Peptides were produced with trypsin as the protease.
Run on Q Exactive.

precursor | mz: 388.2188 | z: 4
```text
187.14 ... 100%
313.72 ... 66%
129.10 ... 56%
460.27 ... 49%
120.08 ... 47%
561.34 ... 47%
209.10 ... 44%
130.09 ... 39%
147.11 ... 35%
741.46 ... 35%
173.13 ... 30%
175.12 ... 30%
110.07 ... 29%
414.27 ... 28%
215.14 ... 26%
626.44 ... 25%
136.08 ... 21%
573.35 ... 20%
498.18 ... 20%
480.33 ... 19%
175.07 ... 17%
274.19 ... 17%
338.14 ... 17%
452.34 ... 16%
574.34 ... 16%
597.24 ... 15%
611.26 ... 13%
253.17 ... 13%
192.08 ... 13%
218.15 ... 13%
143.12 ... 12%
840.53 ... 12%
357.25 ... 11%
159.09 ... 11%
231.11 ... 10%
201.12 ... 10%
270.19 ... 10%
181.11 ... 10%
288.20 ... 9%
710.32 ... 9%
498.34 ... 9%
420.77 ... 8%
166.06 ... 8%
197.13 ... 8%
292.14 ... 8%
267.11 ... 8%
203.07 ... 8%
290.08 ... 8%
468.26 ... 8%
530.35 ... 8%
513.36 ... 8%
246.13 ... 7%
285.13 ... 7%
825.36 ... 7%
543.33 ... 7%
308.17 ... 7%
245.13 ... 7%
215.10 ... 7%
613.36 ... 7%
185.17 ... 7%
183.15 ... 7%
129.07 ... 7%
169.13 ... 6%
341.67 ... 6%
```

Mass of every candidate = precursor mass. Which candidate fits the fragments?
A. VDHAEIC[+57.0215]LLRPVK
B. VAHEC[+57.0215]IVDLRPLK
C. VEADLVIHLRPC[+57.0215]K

B, sequence VAHEC[+57.0215]IVDLRPLK.

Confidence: 0.99
Annotation:
- Imm-H, 110.07
- y1-H2O, 129.10
- y1-NH3, 130.09
- a2, 143.12
- y1, 147.11
- b3, 308.17
- y5²⁺, 313.72
- internal AHE, 338.14
- y3, 357.25
- y7²⁺, 420.77
- internal LRPL, 480.33
- internal AHEC[+57.0215], 498.18
- y4, 513.36
- b5, 597.24
- y5, 626.44
- b6, 710.32
- y6, 741.46
- y7, 840.53